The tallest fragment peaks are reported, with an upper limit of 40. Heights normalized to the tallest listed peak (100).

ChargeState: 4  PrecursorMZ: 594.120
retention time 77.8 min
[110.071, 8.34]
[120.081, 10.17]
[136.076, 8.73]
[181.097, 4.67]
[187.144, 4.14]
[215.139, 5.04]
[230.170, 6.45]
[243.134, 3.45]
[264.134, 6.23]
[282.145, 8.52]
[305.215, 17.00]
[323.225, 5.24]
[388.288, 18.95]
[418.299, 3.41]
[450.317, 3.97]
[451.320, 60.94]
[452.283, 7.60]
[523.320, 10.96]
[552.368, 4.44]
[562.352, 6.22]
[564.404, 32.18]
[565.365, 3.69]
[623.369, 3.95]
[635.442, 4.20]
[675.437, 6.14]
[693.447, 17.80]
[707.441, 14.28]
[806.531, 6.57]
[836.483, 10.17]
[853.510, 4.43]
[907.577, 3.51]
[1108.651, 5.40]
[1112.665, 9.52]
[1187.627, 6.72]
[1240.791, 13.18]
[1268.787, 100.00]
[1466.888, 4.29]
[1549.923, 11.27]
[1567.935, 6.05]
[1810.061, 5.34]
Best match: (tmtpro)-FAALEK(tmtpro)PTTLELK(tmtpro), 0.99
Formula: C92[13C]21H188N18[15N]6O29; Monoisotopic mass: 2372.4501 Da; Bond coverage: 10 of 12; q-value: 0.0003; Source protein: Spectrin beta chain (Sptb, A0A8I6AWM3); Observed mass: 2372.451 Da; Residues the ladder does not order: A3-L4, P7-T8
Annotated peaks:
[110.071, 8.34] <none>
[120.081, 10.17] <imm(F)>
[136.076, 8.73] <none>
[181.097, 4.67] <none>
[187.144, 4.14] <TL-CO internal>
[215.139, 5.04] <TL internal>
[230.170, 6.45] <none>
[243.134, 3.45] <LE internal>
[264.134, 6.23] <none>
[282.145, 8.52] <none>
[305.215, 17.00] <intact tag>
[323.225, 5.24] <none>
[388.288, 18.95] <none>
[418.299, 3.41] <none>
[450.317, 3.97] <none>
[451.320, 60.94] <y(1)>
[452.283, 7.60] <b(1)>
[523.320, 10.96] <b(2)>
[552.368, 4.44] <none>
[562.352, 6.22] <EK(tmtpro) internal>
[564.404, 32.18] <y(2)>
[565.365, 3.69] <none>
[623.369, 3.95] <none>
[635.442, 4.20] <none>
[675.437, 6.14] <y(3)-H2O>
[693.447, 17.80] <y(3)>
[707.441, 14.28] <b(4)>
[806.531, 6.57] <y(4)>
[836.483, 10.17] <b(5)>
[853.510, 4.43] <none>
[907.577, 3.51] <y(5)>
[1108.651, 5.40] <none>
[1112.665, 9.52] <none>
[1187.627, 6.72] <none>
[1240.791, 13.18] <a(6)>
[1268.787, 100.00] <b(6)>
[1466.888, 4.29] <b(8)>
[1549.923, 11.27] <b(9)-H2O>
[1567.935, 6.05] <b(9)>
[1810.061, 5.34] <b(11)>

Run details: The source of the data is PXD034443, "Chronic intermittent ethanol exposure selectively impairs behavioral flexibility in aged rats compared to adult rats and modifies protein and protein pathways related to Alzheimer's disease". Sample: Rattus norvegicus. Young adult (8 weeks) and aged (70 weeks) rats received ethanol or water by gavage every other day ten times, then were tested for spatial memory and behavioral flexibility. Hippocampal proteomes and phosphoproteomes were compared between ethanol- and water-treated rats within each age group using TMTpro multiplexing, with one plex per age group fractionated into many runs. The sample: material: hippocampus; time: young adult (8 weeks old at start); tmt mix: ethanol gavage and water gavage rats; fraction: 15. Proteins were subjected to digestion with trypsin. Instrument: Q Exactive HF.